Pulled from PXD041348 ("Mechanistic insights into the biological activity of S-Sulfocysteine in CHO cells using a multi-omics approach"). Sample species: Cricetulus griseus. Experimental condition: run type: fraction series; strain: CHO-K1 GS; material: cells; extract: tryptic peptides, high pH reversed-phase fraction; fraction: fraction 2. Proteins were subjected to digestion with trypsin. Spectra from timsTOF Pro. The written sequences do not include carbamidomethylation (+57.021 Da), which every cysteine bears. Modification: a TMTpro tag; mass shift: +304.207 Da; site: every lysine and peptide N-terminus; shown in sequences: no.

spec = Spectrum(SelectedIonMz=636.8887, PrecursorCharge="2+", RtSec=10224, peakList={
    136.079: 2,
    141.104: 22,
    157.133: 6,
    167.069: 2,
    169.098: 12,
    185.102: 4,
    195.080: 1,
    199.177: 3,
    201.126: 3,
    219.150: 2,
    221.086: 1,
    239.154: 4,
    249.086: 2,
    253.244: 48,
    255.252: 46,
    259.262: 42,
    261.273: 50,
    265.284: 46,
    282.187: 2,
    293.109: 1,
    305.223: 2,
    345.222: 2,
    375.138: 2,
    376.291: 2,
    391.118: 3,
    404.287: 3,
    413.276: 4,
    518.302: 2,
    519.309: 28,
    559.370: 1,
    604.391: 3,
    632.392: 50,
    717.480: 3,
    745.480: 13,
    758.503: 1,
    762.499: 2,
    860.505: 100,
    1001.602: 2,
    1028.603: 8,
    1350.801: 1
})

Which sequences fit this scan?
VDILDPALL
Chance of being right: 99%

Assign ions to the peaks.
860.505  b(5)
632.392  b(3)
519.309  b(2)
745.480  b(4)
1028.603  b(7)
413.276  y(4)
717.480  a(4)
604.391  a(3)
404.287  b(1)
376.291  a(1)

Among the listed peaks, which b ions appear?
b1, b2, b3, b4, b5 and b7.

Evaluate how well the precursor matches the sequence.
The computed m/z is 636.8903; the error is therefore -2.6 ppm.

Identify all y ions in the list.
y4.